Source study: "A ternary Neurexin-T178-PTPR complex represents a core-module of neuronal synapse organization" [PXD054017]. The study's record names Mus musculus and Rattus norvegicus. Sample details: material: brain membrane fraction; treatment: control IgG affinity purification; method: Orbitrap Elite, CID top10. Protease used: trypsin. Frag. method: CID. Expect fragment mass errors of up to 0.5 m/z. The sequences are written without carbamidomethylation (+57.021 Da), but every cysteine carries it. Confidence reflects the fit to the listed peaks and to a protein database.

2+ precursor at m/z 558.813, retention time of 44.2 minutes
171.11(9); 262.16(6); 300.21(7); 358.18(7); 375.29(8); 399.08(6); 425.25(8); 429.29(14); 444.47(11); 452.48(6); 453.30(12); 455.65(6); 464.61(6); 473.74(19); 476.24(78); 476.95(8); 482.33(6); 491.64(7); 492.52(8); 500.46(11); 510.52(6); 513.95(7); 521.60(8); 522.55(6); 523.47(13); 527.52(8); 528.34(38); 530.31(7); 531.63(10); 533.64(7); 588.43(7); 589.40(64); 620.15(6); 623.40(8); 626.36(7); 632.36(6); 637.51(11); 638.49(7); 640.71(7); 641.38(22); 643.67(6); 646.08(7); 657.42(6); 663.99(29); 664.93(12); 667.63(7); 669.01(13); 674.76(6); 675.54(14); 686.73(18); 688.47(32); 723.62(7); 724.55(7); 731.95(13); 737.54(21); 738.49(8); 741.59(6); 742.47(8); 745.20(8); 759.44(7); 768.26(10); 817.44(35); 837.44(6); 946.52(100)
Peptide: AVEEVITIS(+27.99)K - probable
Modified residues: formylation on S9
Theoretical neutral mass: 1115.6074 Da
Intensity explained: 54%
Backbone bonds with an ion: 8 of 9
Protein: Neurofilament medium polypeptide (Nefm, P08553)
Species: Mus musculus
Observed mass: 1115.611 Da
Order not shown by the fragments: S9-K10
Annotated peaks: 946.52: y8, 476.24: y4, 589.40: y5, 528.34: b5, 817.44: y7, 688.47: y6, 641.38: b6, 473.74: y8^2, 429.29: b4, 523.47: y9^2, 171.11: b2, 375.29: y3, 742.47: b7, 623.40: b6-H2O, 724.55: b7-H2O, 300.21: b3, 358.18: y3-NH3, 262.16: y2, 837.44: b8-H2O